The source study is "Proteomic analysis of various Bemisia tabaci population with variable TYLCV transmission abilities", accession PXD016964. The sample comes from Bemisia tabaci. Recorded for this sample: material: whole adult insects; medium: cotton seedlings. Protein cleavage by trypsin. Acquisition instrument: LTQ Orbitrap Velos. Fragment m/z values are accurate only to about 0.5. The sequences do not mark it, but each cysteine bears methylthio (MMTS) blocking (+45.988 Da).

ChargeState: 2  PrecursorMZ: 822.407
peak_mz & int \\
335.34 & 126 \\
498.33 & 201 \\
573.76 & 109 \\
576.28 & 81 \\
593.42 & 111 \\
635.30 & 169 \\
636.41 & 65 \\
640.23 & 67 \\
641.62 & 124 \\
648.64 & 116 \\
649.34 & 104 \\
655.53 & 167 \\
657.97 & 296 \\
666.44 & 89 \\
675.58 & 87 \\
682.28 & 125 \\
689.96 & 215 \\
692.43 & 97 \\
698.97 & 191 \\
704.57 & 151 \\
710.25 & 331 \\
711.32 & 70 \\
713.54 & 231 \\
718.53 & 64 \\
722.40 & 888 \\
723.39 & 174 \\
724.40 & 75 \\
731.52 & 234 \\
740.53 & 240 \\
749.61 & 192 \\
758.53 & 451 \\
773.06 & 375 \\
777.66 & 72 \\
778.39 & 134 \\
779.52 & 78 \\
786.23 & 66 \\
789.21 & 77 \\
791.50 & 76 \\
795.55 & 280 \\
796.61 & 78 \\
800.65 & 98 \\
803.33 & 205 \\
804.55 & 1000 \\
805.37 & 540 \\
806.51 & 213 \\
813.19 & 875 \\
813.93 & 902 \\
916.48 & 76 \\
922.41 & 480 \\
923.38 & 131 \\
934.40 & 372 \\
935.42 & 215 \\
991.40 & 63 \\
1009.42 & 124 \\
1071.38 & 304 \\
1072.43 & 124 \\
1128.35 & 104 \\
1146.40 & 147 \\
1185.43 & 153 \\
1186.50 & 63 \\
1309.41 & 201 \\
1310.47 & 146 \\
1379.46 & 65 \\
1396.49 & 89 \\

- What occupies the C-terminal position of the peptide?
  K (lysine).

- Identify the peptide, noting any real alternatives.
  {"VTEENHIVSHYSTK": "99%"}

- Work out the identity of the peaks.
  m/z 335.34: y_3
m/z 498.33: y_4
m/z 573.76: b_10++
m/z 593.42: y_10++
m/z 635.30: y_5
m/z 636.41: y_5 isotope
m/z 657.97: y_11++
m/z 682.28: a_6
m/z 692.43: b_6-H2O
m/z 698.97: b_12++
m/z 710.25: b_6
m/z 711.32: b_6 isotope
m/z 722.40: y_6 or y_12++
m/z 773.06: y_13++
m/z 803.33: y_7-H2O
m/z 813.19: prec-H2O++
m/z 916.48: y_8-H2O
m/z 922.41: b_8
m/z 923.38: b_8 isotope
m/z 934.40: y_8
m/z 935.42: y_8 isotope
m/z 991.40: b_9-H2O
m/z 1009.42: b_9
m/z 1071.38: y_9
m/z 1072.43: y_9 isotope
m/z 1128.35: b_10-H2O
m/z 1146.40: b_10
m/z 1185.43: y_10
m/z 1186.50: y_10 isotope
m/z 1309.41: b_11
m/z 1310.47: b_11 isotope
m/z 1379.46: b_12-NH3
m/z 1396.49: b_12

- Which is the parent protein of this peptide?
  U8 snoRNA-decapping enzyme (BEMITA_LOCUS3902, A0A9P0F1N3), residues 133 to 146.

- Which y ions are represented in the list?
  y3, y4, y5, y8, y9, y10, y11 and y13.

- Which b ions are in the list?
  b6, b8, b9, b10, b11 and b12.